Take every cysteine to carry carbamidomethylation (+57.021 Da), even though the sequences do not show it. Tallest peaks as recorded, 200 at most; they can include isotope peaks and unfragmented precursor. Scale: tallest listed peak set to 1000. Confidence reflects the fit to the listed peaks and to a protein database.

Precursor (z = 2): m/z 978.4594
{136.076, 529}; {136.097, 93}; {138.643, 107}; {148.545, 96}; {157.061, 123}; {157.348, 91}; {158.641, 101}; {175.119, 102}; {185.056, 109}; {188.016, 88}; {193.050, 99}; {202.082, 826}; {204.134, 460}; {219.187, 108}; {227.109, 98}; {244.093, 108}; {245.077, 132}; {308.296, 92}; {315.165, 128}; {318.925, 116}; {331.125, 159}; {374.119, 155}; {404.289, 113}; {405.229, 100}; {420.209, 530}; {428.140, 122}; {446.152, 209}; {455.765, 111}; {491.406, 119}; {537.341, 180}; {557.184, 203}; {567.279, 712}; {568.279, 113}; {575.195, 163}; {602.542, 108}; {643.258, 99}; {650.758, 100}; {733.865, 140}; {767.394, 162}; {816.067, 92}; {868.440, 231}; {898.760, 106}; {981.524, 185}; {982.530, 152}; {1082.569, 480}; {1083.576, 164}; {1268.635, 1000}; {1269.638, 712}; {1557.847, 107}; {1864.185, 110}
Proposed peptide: SNEDEIGETLTSIFSEGK
Match confidence: 99%
Mods: none | Elemental formula: C82H130N20O35 | Error: +1.8 ppm | Intensity explained: 68% | Peptide ends: one end was not made by the enzyme
Fragment assignments: 1268.635: y12 | 202.082: b2 | 567.279: y5 | 1269.638: y12 isotope | 420.209: y4 | 1082.569: y10 | 204.134: y2 | 868.440: y8 | 446.152: b4 | 557.184: b5-H2O | 981.524: y9 | 1083.576: y10 isotope | 575.195: b5 | 767.394: y7 | 331.125: b3 | 374.119: int EDE | 982.530: y9 isotope | 245.077: int ED | 315.165: y3-H2O | 428.140: b4-H2O | 568.279: y5 isotope | 185.056: b2-NH3 | 244.093: int NE

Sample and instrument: Digestion enzyme: trypsin. Analysis was carried out on Q Exactive.